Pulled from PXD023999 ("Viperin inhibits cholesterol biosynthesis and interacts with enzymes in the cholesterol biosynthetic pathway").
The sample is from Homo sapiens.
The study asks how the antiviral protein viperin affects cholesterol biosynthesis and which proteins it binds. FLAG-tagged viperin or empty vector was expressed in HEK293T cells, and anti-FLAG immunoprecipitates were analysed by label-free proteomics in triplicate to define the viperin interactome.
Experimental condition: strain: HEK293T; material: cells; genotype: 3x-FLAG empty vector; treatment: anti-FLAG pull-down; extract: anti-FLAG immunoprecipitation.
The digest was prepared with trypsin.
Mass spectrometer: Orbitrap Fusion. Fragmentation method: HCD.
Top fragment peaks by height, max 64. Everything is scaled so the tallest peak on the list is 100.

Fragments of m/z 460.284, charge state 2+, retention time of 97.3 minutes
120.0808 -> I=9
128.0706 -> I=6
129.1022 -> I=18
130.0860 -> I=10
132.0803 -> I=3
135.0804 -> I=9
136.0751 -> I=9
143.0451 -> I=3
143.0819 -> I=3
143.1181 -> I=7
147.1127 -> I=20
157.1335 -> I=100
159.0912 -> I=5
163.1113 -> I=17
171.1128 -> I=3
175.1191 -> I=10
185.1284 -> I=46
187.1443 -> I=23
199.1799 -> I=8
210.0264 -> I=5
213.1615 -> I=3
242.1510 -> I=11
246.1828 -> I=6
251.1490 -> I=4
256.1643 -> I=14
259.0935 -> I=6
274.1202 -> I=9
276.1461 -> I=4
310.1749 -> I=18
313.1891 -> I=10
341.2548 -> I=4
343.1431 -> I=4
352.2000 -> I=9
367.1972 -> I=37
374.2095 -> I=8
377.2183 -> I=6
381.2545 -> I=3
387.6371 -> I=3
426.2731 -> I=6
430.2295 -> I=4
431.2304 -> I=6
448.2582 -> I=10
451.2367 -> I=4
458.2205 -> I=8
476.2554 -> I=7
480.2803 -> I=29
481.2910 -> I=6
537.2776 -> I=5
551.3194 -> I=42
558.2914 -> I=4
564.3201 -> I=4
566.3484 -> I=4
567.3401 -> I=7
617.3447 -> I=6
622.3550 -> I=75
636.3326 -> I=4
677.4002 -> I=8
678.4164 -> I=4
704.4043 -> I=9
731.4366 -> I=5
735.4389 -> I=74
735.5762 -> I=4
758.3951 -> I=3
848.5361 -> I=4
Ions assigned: y1-H2O = 129.1022; y1-NH3 = 130.0860; imm(Y) = 136.0751; internal AA = 143.0819; internal LG-CO = 143.1181; y1 = 147.1127; a2 = 157.1335; internal LG = 171.1128; b2 = 185.1284; internal ALG = 242.1510; internal LAA = 256.1643; y2 = 310.1749; internal AALG = 313.1891; y3 = 367.1972; y4 = 480.2803; y5 = 551.3194; y6 = 622.3550; y7 = 735.4389
Interpretation: ALLAALGYK [very strong]
PTMs: none
Formula: C44H74N10O11
Calculated mass: 918.5539 Da
Bonds covered: 7 of 8
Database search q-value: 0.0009
Organism: Homo sapiens
Termini: one end was not made by the enzyme
Residues whose order the peaks leave open: A1-L2